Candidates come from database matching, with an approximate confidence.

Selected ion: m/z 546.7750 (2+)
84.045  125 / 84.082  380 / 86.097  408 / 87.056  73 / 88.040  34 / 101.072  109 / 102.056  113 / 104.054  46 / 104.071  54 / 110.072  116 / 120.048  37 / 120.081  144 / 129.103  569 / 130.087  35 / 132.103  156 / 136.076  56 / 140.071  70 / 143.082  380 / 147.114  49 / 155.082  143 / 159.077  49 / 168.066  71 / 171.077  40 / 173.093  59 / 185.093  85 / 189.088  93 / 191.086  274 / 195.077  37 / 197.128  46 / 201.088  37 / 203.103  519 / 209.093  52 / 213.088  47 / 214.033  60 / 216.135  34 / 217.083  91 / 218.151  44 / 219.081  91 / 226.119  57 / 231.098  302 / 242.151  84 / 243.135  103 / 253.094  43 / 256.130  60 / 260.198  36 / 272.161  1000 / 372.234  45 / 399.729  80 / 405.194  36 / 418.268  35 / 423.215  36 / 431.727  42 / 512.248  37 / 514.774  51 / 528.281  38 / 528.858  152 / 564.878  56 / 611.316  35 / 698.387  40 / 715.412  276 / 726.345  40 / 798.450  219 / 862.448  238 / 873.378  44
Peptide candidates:
1) TEM(+15.99)GLREQL 0.90
Modified residues: oxidation on M3 | Error: +6.7 ppm | Intensity explained: 38% | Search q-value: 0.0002 | Protein match: Protein FAM199X (FAM199X, Q6PEV8) | Residues: 202-210 | Observed mass: 1091.535 Da | Order not fixed by the main ion series: T1-E2, G4-Q8
Fragment matches: a2 = 203.10 | Imm-L/I = 86.10 | b2 = 231.10 | y6 = 715.41 | y7 = 862.45 | y7-CH4SO = 798.45 | y1 = 132.10 | Imm-E-H2O = 84.05 | Imm-E = 102.06 | Imm-Q = 101.07 | y2-NH3 = 243.14 | y2-H2O = 242.15 | y7-CH4SO++ = 399.73 | precursor-CH4SO++ = 514.77 | b2-H2O = 213.09 | Imm-M = 104.05 | y7++ = 431.73 | y6-NH3 = 698.39 | y4-NH3 = 528.28 | y7-NH3++ = 423.22
Likely interfering peptide: SMM(+15.99)DVDHQI, charge 2, m/z 546.23; its peaks: b2 = 219.08 | y4 = 512.25 | y5 = 611.32 | y6 = 726.35 | y7 = 873.38

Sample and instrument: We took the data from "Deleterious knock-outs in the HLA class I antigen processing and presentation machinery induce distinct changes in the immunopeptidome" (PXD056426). The material is from Homo sapiens. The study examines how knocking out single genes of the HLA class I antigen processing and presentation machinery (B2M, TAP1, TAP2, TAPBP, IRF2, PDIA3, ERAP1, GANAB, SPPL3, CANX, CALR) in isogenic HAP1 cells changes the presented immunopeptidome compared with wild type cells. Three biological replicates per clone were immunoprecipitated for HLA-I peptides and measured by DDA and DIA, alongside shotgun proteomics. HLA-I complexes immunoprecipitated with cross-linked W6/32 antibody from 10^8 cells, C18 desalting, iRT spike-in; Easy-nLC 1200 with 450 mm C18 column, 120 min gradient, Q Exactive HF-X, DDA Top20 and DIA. No digest: the peptides were measured without adding a protease. Fragmentation = HCD.